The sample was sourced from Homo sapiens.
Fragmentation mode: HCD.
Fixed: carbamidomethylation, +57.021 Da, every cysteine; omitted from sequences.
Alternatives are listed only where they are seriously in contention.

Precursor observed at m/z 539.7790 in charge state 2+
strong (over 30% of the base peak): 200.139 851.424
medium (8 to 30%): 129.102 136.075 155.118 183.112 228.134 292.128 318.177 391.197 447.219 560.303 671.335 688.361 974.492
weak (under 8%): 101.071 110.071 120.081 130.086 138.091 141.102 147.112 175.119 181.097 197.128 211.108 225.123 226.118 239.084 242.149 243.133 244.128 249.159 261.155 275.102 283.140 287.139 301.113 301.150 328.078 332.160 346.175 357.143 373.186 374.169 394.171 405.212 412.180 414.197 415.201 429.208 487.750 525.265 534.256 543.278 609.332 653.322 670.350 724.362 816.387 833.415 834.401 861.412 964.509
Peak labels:
* 101.071 = immonium Q
* 129.102 = y1-H2O
* 130.086 = y1-NH3
* 136.075 = immonium Y
* 147.112 = y1
* 200.139 = a2
* 211.108 = b2-NH3
* 225.123 = internal-LE-H2O
* 228.134 = b2
* 242.149 = internal-QL
* 243.133 = internal-LE
* 244.128 = y2-NH3
* 261.155 = y2
* 292.128 = internal-YQ
* 301.113 = internal-EGN
* 301.150 = y3-NH3
* 318.177 = y3
* 373.186 = b3-H2O
* 374.169 = b3-NH3
* 391.197 = b3
* 405.212 = internal-LYQ
* 414.197 = internal-LEGN
* 429.208 = y4-H2O
* 447.219 = y4
* 534.256 = internal-YQLE
* 543.278 = y5-NH3
* 560.303 = y5
* 670.350 = y6-H2O
* 671.335 = y6-NH3
* 688.361 = y6
* 833.415 = y7-H2O
* 834.401 = y7-NH3
* 851.424 = y7
* 964.509 = y8
Candidate: NLYQLEGNK
Probability: 99%
Formula: C47H75N13O16; Precursor mass error: -1.9 ppm; Intensity explained: 77%; Measured neutral mass: 1077.543 Da; Residues whose order the peaks leave open: none